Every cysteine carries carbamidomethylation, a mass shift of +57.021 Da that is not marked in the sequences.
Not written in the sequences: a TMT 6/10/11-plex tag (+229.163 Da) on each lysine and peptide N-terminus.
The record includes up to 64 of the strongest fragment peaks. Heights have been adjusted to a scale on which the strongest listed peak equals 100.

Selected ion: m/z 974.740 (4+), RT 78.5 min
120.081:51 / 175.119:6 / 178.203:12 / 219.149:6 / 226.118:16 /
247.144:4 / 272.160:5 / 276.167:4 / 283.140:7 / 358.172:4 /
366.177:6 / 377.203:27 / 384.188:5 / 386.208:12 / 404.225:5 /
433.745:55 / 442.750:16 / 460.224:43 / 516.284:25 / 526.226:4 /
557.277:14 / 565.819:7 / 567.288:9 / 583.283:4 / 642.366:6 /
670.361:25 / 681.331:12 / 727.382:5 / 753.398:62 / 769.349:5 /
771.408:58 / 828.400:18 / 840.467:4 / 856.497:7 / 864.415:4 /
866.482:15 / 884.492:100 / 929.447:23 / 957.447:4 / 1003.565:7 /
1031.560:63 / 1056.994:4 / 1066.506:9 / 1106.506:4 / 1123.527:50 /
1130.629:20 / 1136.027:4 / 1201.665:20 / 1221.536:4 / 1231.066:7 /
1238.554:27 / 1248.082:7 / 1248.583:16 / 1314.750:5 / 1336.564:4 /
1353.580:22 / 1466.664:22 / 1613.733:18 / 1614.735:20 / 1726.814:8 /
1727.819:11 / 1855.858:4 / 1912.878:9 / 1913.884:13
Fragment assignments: 175.119 [y1 +R] | 276.167 [y2 +T] | 404.225 [y3 +Q] | 567.288 [y4 +Y] | 681.331 [y5 +N] | 828.400 [y6 +F] | 929.447 [y7 +T] | 1066.506 [y8 +H] | 1123.527 [y9 +G] | 1238.554 [y10 +D] | 1353.580 [y11 +D] | 1466.664 [y12 +L] | 1613.733 [y13 +F] | 1726.814 [y14 +L] | 1855.858 [y15 +E] | 1912.878 [y16 +G] | 1248.082 [y22 2+] | 460.224 [b2 +DD] | 557.277 [b3 +P] | 670.361 [b4 +I] | 771.408 [b5 +T] | 884.492 [b6 +L] | 1031.560 [b7 +F] | 1130.629 [b8 +V] | 1201.665 [b9 +A] | 1314.750 [b10 +L] | 1106.506 [y9-NH3] | 1221.536 [y10-NH3] | 1336.564 [y11-NH3] | 753.398 [b5-H2O] | 866.482 [b6-H2O] | 642.366 [a4] | 856.497 [a6] | 1003.565 [a7] | 219.149 [internal-FV-CO] | 226.118 [internal-PQ] | 247.144 [internal-FV] | 272.160 [internal-ALS] | 283.140 [internal-PQG] | 358.172 [internal-QGTA] | 384.188 [internal-PQGT] | 526.226 [internal-TFNY] | 583.283 [internal-PQGTAQ] | 120.081 [imm(F)] | 1248.583 [y22 2+ iso1] | 1614.735 [y13 iso1] | 1727.819 [y14 iso1] | 1913.884 [y16 iso1]
Putative peptide: DDPITLFVALSPQGTAQGELFLDDGHTFNYQTR
Reliability: 99%
Not ruled out: nothing close
PTMs: only the fixed ones | Molecular formula: C172[13C]4H264N43[15N]O56 | Calculated monoisotopic mass: 3894.9267 Da | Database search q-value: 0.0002 | Protein match: Neutral alpha-glucosidase AB (Ganab, Q8BHN3) | Organism: Mus musculus | Observed mass: 3894.931 Da | Residues the ladder does not order: D1-D2, P12-Q17

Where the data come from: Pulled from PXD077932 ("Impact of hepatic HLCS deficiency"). The sample analysed here came from Mus musculus. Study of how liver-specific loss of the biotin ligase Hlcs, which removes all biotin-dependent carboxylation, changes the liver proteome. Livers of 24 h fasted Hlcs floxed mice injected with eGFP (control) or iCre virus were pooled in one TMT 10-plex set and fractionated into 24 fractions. Proteins were proteolysed with trypsin. Mass spectrometer Orbitrap Fusion Lumos, fragmentation HCD.